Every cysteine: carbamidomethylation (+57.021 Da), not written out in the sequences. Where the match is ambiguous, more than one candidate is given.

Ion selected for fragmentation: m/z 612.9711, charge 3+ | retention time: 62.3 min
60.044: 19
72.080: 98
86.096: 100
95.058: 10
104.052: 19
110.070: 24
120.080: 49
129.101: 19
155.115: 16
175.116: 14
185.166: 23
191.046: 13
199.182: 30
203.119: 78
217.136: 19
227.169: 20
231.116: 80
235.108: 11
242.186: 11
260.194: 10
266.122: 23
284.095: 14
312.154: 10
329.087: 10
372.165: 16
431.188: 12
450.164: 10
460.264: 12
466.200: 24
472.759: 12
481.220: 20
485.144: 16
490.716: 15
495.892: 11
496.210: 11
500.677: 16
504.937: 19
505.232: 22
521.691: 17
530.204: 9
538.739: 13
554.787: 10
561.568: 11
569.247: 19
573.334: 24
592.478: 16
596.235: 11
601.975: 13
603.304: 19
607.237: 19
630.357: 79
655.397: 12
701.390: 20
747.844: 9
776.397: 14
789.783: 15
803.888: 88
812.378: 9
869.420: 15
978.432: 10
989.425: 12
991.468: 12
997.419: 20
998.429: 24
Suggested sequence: VMLYHQGCFAGGT[Formyl]VLR (0.35) / another sequence or form (0.65)
Neutral mass: 1835.891 Da
Ion assignments:
60.044: 19 <?>
72.080: 98 <V immonium>
86.096: 100 <L/I immonium>
95.058: 10 <?>
104.052: 19 <M immonium>
110.070: 24 <H immonium>
120.080: 49 <F immonium>
129.101: 19 <?>
155.115: 16 <?>
175.116: 14 <y(1)>
185.166: 23 <?>
191.046: 13 <?>
199.182: 30 <?>
203.119: 78 <a(2)>
217.136: 19 <?>
227.169: 20 <?>
231.116: 80 <b(2)>
235.108: 11 <?>
242.186: 11 <?>
260.194: 10 <?>
266.122: 23 <internal HQ>
284.095: 14 <?>
312.154: 10 <?>
329.087: 10 <?>
372.165: 16 <?>
431.188: 12 <?>
450.164: 10 <?>
460.264: 12 <?>
466.200: 24 <?>
472.759: 12 <?>
481.220: 20 <?>
485.144: 16 <?>
490.716: 15 <?>
495.892: 11 <?>
496.210: 11 <?>
500.677: 16 <?>
504.937: 19 <?>
505.232: 22 <?>
521.691: 17 <?>
530.204: 9 <?>
538.739: 13 <?>
554.787: 10 <?>
561.568: 11 <?>
569.247: 19 <?>
573.334: 24 <y(5)>
592.478: 16 <?>
596.235: 11 <?>
601.975: 13 <?>
603.304: 19 <?>
607.237: 19 <?>
630.357: 79 <y(6)>
655.397: 12 <?>
701.390: 20 <y(7)>
747.844: 9 <?>
776.397: 14 <?>
789.783: 15 <?>
803.888: 88 <y(14)++>
812.378: 9 <b(7)-NH3>
869.420: 15 <y(15)++>
978.432: 10 <?>
989.425: 12 <b(8)>
991.468: 12 <y(9)-NH3>
997.419: 20 <?>
998.429: 24 <?>

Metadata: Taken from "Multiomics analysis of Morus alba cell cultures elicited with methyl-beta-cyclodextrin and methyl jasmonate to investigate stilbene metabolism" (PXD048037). Sample species: Morus alba. Digestion protease: trypsin. Acquisition details: instrument 6550 iFunnel Q-TOF LC/MS, fragmentation CID.